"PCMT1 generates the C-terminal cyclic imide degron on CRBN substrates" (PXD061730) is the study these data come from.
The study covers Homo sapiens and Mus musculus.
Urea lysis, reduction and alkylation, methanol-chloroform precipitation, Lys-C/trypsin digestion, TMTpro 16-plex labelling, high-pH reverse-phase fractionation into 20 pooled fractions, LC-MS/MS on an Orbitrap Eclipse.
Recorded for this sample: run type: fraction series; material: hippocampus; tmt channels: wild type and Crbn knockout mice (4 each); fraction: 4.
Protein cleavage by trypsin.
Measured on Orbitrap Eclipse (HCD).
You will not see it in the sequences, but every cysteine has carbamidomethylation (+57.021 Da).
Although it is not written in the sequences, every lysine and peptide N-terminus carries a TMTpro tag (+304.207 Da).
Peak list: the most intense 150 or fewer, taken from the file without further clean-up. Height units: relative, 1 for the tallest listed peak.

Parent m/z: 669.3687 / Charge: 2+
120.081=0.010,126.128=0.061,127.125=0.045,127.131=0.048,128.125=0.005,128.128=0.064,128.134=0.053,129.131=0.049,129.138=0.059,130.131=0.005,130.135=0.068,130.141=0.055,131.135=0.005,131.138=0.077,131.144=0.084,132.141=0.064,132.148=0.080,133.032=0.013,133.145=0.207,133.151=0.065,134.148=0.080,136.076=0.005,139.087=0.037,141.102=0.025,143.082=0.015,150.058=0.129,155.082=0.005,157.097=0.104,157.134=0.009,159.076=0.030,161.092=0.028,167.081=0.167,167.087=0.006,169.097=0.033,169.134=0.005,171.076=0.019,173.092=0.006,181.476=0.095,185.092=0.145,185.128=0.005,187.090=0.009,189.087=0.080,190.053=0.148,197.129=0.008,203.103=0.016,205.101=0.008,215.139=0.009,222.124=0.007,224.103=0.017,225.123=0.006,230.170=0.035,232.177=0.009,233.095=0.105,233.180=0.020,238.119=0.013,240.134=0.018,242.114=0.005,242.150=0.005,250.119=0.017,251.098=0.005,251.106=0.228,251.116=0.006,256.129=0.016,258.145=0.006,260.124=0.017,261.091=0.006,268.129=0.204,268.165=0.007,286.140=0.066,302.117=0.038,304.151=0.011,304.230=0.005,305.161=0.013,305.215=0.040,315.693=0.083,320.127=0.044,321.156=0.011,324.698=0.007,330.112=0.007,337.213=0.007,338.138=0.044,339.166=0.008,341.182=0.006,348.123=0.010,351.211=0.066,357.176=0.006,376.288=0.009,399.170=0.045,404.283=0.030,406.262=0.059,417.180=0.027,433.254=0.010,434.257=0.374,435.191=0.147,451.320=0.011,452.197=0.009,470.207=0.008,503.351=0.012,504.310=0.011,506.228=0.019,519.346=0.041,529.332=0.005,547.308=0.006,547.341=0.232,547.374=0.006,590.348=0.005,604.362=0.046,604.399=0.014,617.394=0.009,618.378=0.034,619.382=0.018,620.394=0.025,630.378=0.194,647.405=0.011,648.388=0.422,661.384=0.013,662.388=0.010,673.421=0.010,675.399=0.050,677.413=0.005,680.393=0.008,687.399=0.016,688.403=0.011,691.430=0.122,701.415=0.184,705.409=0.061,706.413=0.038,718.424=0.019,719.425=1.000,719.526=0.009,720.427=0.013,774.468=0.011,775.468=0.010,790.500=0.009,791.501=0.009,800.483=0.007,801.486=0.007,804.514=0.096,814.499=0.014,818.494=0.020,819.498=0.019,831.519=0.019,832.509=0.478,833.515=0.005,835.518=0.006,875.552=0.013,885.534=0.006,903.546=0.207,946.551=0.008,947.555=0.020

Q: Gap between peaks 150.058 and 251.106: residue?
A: They sit 101.048 apart, and that matches threonine (T) (residue mass 101.048).

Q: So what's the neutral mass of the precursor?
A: Subtract 1.00728 from the m/z and multiply the result by 2: 1336.723 Da.

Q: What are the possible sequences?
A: EITALAPSTM (0.99)

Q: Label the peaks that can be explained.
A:
y_1 150.058
y_2 251.106
y_3 338.138
y_4 435.191
y_5 506.228
b_1 434.257
b_2 547.341
b_3 648.388
b_4 719.425
b_5 832.509
b_6 903.546
y_2-18 233.095
y_3-18 320.127
y_4-18 417.180
b_2-18 529.332
b_3-18 630.378
b_4-18 701.415
b_5-18 814.499
b_6-18 885.534
a_1 406.262
a_2 519.346
a_3 620.394
a_4 691.430
a_5 804.514
a_6 875.552
int(AP-28) 141.102
int(TA-18) 155.082
int(PS-28) 157.097
int(AL-28) 157.134
int(ST-28) 161.092
int(PS-18) 167.081
int(AP) 169.097
int(ST-18) 171.076
int(TA) 173.092
int(PS) 185.092
int(AL) 185.128
int(ST) 189.087
int(IT-18) 197.129
int(IT) 215.139
int(APS-18) 238.119
int(APS) 256.129
int(PST-18) 268.129
int(PST) 286.140
int(APST) 357.176
whole tag 305.215
tag reporter 126.128
tag reporter 127.125
tag reporter 127.131
tag reporter 128.125
tag reporter 128.128
tag reporter 128.134
tag reporter 129.131
tag reporter 129.138
tag reporter 130.131
tag reporter 130.135
tag reporter 130.141
tag reporter 131.135
tag reporter 131.138
tag reporter 131.144
tag reporter 132.141
tag reporter 132.148
tag reporter 133.145
tag reporter 133.151
tag reporter 134.148
b_4 iso1 720.427
b_5 iso1 833.515

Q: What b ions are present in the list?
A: b1, b2, b3, b4, b5 and b6.